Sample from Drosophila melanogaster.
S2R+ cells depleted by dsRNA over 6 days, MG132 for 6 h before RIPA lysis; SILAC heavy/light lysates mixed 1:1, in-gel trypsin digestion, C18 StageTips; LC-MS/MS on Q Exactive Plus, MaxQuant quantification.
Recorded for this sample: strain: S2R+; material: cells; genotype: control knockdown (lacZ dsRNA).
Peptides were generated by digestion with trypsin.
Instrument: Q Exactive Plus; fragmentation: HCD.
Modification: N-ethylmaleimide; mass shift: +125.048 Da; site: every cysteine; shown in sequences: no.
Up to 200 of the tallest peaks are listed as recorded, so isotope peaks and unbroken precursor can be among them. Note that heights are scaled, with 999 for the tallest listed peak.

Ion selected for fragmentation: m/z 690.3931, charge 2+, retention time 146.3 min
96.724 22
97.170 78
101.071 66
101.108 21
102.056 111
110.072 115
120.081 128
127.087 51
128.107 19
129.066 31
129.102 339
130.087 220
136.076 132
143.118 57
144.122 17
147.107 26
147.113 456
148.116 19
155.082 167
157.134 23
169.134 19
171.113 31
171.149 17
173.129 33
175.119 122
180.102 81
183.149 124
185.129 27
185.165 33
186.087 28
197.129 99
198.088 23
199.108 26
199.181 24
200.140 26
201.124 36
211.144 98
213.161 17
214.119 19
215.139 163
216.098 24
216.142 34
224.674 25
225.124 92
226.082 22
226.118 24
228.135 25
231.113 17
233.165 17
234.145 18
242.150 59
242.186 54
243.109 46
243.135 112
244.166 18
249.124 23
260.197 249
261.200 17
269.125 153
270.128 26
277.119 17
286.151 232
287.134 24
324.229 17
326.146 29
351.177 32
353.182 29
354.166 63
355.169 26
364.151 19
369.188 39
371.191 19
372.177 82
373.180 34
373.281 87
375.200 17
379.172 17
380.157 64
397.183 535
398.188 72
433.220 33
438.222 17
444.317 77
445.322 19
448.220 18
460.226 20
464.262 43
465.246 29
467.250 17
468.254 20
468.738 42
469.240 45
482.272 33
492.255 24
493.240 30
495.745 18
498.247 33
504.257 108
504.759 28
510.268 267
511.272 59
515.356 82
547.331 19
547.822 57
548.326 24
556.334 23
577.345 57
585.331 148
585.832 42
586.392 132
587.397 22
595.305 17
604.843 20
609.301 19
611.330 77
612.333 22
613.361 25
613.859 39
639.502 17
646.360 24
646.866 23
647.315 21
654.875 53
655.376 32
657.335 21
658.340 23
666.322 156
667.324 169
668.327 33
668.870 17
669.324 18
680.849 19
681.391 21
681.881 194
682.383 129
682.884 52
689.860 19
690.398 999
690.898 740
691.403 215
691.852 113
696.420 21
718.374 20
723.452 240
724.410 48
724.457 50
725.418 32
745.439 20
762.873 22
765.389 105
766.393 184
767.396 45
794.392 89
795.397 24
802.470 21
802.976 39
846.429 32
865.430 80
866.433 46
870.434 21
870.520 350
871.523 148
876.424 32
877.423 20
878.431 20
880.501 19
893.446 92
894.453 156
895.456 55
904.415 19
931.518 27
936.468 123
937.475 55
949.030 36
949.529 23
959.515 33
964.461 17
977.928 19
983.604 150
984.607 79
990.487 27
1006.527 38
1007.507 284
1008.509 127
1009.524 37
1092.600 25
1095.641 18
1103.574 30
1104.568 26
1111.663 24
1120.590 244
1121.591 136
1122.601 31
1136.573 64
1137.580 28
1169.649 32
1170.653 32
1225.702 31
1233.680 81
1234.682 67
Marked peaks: 101.07 imm(Q) | 101.11 imm(K) | 110.07 imm(H) | 120.08 imm(F) | 127.09 a2 | 129.10 y1-H2O | 130.09 y1-NH3 | 147.11 y1 | 148.12 y1 M+1 | 155.08 b2 | 157.13 internal AL-CO | 185.13 internal AL | 214.12 internal AAA | 242.15 internal QL | 242.19 y2-H2O | 243.11 internal NQ | 260.20 y2 | 261.20 y2 M+1 | 269.13 b3 | 270.13 b3 M+1 | 351.18 internal HAAA | 369.19 a4 | 373.28 y3 | 379.17 b4-H2O | 380.16 b4-NH3 | 397.18 b4 | 398.19 b4 M+1 | 433.22 b8++ | 444.32 y4 | 445.32 y4 M+1 | 460.23 b9-NH3++ | 468.74 b9++ | 469.24 b9++ M+1 | 482.27 a5 | 492.26 b5-H2O | 493.24 b5-NH3 | 495.75 b10-NH3++ | 504.26 b10++ | 504.76 b10++ M+1 | 510.27 b5 | 511.27 b5 M+1 | 515.36 y5 | 547.82 y10-NH3++ | 548.33 y10-NH3++ M+1 | 556.33 y10++ | 586.39 y6 | 587.40 y6 M+1 | 604.84 y11-NH3++ | 613.36 y11++ | 657.34 b6 | 681.39 p-H2O++ | 681.88 p-NH3++ | 682.38 p-NH3++ M+1 | 682.88 p-NH3++ M+2 | 690.40 p++ | 690.90 p++ M+1 | 691.40 p++ M+2 | 723.45 y7 | 724.46 y7 M+1 | 794.39 b7 | 795.40 b7 M+1 | 865.43 b8 | 866.43 b8 M+1 | 870.52 y8 | 871.52 y8 M+1 | 936.47 b9 | 937.48 b9 M+1 | 983.60 y9 | 984.61 y9 M+1 | 990.49 b10-NH3 | 1007.51 b10 | 1008.51 b10 M+1 | 1092.60 a11 | 1103.57 b11-NH3 | 1104.57 b11-NH3 M+1 | 1111.66 y10 | 1120.59 b11 | 1121.59 b11 M+1 | 1122.60 b11 M+2 | 1225.70 y11 | 1233.68 b12 | 1234.68 b12 M+1
Sequence: [Delta:H(2)C(2)]-AGNQLFHAAALLK, probability 0.30
Precursor neutral mass: 1378.772 Da